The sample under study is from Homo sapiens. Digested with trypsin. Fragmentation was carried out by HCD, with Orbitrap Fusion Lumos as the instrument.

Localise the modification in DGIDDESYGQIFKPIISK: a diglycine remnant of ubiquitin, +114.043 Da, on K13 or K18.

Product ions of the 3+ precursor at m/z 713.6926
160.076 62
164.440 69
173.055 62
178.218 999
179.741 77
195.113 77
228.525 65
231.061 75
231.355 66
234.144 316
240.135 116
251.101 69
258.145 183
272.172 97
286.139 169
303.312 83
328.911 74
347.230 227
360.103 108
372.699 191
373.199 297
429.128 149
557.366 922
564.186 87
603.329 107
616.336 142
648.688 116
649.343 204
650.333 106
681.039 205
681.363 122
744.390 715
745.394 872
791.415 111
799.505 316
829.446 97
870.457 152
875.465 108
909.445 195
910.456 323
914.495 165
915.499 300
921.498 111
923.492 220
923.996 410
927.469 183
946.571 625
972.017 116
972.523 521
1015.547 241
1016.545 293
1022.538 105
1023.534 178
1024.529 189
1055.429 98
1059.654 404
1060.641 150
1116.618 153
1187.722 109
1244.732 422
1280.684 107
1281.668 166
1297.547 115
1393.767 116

Modification site K13, peptide DGIDDESYGQIFK[GG]PIISK. Take y2 at 234.144, y3 at 347.230 and y5 at 557.366: this evidence fits K13 and not K18.

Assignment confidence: very strong
Assigned peaks: 234.144: y2; 347.230: y3; 557.366: y5; 799.505: y6; 946.571: y7; 1059.654: y8; 1187.722: y9; 1244.732: y10; 927.469: y15^2+; 173.055: b2; 286.139: b3; 258.145: a3; 360.103: DDE internal